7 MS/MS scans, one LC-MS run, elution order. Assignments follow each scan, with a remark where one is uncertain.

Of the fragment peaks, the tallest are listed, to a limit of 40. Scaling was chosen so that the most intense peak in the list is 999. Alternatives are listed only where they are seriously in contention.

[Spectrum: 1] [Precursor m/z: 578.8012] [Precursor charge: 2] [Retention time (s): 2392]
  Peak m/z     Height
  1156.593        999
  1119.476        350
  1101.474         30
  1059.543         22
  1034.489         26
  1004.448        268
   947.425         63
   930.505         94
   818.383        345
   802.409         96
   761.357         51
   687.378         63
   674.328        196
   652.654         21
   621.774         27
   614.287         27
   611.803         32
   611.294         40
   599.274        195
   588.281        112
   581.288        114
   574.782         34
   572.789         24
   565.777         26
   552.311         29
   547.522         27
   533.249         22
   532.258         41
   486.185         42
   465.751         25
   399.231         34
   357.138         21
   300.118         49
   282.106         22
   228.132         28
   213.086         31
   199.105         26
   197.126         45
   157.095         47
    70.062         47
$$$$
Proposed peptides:
  PEKDIADNVR (high)
Explained intensity: 35%
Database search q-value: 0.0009
Protein: Large ribosomal subunit protein uL1 (rpl1, A0A1N5SI58)
Organism: Cuniculiplasma divulgatum
Precursor neutral mass: 1155.588 Da
Residues whose order the peaks leave open: I5-R10
What each peak is: 199.105: a2, 465.751: y8(2+), 687.378: y6, 802.409: y7, 930.505: y8, 1059.543: y9, 1156.593: prec

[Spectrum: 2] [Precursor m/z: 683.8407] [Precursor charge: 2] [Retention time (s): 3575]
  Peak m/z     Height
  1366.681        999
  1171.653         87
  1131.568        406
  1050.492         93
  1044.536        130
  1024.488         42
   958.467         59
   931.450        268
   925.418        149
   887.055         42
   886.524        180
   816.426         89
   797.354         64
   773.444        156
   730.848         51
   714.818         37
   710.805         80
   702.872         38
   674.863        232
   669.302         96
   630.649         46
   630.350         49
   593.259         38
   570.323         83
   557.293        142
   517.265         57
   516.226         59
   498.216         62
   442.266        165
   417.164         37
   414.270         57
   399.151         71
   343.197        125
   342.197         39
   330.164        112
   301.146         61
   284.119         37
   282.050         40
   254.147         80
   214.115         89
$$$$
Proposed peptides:
  ATVAVQGFGNAGQF (high)
Explained intensity: 17%
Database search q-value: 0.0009
Protein: Glutamate dehydrogenase (CPM_1207, A0A1N5V2F4)
Organism: Cuniculiplasma divulgatum
Precursor neutral mass: 1365.667 Da
Residues whose order the peaks leave open: A1-A4, G7-F8, G9-F14
What each peak is: 254.147: b3-18, 343.197: b4, 414.270: a5, 442.266: b5, 570.323: b6, 593.259: y6, 797.354: y8, 925.418: y9, 1024.488: y10

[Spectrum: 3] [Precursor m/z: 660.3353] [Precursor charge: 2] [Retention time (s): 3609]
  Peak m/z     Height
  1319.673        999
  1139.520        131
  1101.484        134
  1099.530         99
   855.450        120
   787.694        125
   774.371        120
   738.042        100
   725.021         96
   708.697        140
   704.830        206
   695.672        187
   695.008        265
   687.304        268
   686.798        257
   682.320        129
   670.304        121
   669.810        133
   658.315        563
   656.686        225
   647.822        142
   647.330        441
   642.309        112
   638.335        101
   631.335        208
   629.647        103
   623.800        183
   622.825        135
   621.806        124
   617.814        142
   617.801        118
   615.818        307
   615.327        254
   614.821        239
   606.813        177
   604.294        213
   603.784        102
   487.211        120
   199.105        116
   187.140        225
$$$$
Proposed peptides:
  GESNVSSIEITIA (low)
Precursor neutral mass: 1318.656 Da
What each peak is: 487.211: b5, 774.371: b8, 1099.530: b11-18, 1319.673: prec

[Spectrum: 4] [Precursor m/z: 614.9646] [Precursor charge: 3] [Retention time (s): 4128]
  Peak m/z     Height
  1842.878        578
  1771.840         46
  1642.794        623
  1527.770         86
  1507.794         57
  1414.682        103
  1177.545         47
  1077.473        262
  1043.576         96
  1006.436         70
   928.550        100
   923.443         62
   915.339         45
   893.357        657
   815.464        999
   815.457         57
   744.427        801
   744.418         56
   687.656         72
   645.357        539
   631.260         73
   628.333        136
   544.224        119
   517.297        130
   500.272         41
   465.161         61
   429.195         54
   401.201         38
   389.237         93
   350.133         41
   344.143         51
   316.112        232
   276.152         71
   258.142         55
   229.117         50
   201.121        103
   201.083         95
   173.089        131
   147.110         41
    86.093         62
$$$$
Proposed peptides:
  AEDLDSFDIAVQQLEK, carrying a sodium ion in place of a proton (+21.982 Da) at an undetermined site (high)
Protein: Glutamate dehydrogenase (CPM_1207, A0A1N5V2F4)
Organism: Cuniculiplasma divulgatum
Precursor neutral mass: 1841.872 Da
What each peak is: 173.089: a2, 201.083: b2, 229.117: int. DL, 258.142: y2-18, 276.152: y2, 316.112: b3, 344.143: int. DLD, 350.133: int. DSF, 389.237: y3, 401.201: a4, 429.195: b4, 500.272: y4-17, 517.297: y4, 544.224: b5, 628.333: y5-17, 631.260: b6, 645.357: y5, 744.427: y6, 815.464: y7, 915.339: b8, 928.550: y8, 1414.682: y12, 1527.770: y13, 1642.794: y14, 1771.840: y15, 1842.878: prec

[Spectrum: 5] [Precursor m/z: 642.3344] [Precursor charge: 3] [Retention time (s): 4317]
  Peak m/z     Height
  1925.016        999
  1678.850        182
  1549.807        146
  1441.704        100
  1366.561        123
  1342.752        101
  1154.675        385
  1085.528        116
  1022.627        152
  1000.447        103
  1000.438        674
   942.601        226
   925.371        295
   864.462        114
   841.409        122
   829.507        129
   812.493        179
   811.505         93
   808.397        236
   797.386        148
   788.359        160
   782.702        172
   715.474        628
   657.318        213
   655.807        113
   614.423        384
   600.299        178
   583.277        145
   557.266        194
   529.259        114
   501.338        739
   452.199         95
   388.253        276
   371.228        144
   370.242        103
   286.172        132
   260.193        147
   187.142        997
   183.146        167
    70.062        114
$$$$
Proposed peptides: unassigned
Precursor neutral mass: 1923.981 Da

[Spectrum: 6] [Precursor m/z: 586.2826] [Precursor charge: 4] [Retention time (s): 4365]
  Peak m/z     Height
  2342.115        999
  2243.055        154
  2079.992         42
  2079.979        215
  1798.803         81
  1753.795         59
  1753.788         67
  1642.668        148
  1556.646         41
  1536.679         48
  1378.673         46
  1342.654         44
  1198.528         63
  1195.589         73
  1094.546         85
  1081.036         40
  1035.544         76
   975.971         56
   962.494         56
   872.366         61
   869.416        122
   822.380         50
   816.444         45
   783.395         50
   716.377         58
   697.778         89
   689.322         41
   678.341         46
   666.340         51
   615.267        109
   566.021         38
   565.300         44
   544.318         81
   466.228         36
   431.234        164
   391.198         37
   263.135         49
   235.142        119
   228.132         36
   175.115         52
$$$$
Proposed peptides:
  VYINVPQDIMGSVTNEIQQR with a calcium ion in place of two protons (+37.947 Da); the site is not settled (low)
Precursor neutral mass: 2341.101 Da
What each peak is: 235.142: a2, 263.135: b2, 391.198: int. YIN, 431.234: y3, 544.318: y4, 1753.788: y15, 1798.803: b16, 2079.979: y18, 2243.055: y19, 2342.115: prec

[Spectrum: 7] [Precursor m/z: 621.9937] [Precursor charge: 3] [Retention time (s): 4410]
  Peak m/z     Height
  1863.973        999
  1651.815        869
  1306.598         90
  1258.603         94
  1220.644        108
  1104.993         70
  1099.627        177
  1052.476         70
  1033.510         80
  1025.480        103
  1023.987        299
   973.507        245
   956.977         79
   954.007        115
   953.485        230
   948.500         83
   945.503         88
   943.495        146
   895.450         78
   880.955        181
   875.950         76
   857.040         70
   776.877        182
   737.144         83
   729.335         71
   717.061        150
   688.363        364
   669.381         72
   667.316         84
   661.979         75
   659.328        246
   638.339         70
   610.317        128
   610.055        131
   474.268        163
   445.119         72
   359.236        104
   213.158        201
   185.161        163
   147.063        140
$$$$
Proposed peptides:
  IVVLDEIDSGLDVDALR, carrying a sodium ion in place of a proton (+21.982 Da) at an undetermined site (high)
Protein: FeS assembly ATPase SufC (CPM_0640, A0A1N5TSS3)
Organism: Cuniculiplasma divulgatum
Precursor neutral mass: 1862.959 Da
What each peak is: 213.158: b2, 359.236: y3, 474.268: y4, 669.381: b6, 688.363: y6, 776.877: y14(2+), 875.950: y16(2+), 945.503: y9, 1651.815: y15, 1863.973: prec

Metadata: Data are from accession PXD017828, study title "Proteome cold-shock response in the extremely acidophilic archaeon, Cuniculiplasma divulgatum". The sample was taken from Cuniculiplasma divulgatum. The study asks how the acidophilic archaeon Cuniculiplasma divulgatum responds to a short cold shock. Triplicate exponential cultures grown at 37 °C were split; one half was placed at 0 °C for 3 h while the other half stayed at 37 °C, and intracellular proteomes were compared by label-free quantification. Conditions of this sample: strain: S5 (JCM 30642T); material: cells; medium: modified DSMZ medium 88. The digestion used trypsin.